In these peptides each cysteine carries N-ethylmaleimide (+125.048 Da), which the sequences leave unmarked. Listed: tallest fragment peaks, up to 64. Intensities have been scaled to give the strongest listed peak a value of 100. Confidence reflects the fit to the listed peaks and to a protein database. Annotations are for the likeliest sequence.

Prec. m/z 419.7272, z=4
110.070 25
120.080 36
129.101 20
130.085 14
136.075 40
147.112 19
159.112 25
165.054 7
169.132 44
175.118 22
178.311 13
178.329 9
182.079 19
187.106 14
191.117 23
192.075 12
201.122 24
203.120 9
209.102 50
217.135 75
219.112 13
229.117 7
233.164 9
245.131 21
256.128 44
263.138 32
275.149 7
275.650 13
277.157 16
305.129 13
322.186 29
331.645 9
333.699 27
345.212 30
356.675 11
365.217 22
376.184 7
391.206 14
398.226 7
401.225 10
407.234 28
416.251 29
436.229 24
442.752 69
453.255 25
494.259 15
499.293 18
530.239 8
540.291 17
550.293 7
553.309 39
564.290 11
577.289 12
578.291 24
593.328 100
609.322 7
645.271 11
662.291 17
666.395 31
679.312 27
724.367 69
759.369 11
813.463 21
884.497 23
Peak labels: y1 +K at 147.112, y3 +PT at 345.212, y4 +A at 416.251, y5 +H at 553.309, y5(2+) at 277.157, y6 +L at 666.395, y6(2+) at 333.699, y7 +F at 813.463, y7(2+) at 407.234, y8 +A at 884.497, y8(2+) at 442.752, y9(2+) +I at 499.293, b2 +AH at 209.102, b3 +I at 322.186, b4 +N at 436.229, b5 +Q at 564.290, b6 +D at 679.312, y1-H2O at 129.101, y1-NH3 at 130.085, y7-H2O(2+) at 398.226, b6-NH3 at 662.291, b6-NH3(2+) at 331.645, internal AF-CO at 191.117, internal DI-CO at 201.122, internal AF at 219.112, internal DI at 229.117, immonium H at 110.070, immonium F at 120.080
Interpretation: AHINQDIAFLHAPTK [99%]
Monoisotopic mass: 1674.8842 Da; Matched intensity: 46%; Bonds covered: 12 of 14; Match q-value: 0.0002

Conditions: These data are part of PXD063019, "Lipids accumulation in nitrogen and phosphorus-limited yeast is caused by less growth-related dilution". The study's record names Yarrowia lipolytica and Rhodotorula toruloides. The sample: strain: IFO0880; material: cells; method: label-free data-dependent acquisition, Orbitrap Fusion Lumos. Proteins were digested with trypsin. Fragmentation | HCD.